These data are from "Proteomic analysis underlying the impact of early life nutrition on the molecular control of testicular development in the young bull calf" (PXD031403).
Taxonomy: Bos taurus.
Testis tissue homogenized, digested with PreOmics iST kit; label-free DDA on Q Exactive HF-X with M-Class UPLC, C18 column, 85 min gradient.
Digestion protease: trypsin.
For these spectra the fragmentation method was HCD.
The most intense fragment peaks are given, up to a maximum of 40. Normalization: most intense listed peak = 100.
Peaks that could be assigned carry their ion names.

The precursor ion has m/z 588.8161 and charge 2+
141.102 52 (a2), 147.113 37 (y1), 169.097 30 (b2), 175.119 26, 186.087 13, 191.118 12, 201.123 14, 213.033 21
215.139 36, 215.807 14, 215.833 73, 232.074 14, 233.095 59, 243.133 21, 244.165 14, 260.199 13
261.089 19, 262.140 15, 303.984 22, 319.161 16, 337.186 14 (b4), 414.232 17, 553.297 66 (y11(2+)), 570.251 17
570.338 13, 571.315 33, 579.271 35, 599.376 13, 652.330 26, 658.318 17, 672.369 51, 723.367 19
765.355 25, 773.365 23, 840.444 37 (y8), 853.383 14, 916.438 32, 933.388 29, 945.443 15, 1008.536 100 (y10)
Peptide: APPAPEALGPEK
Probability correct: 90%
Formula: C53H85N13O17
Intensity explained: 30%
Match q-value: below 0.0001
Taxon: Bos taurus
Measured neutral mass: 1175.618 Da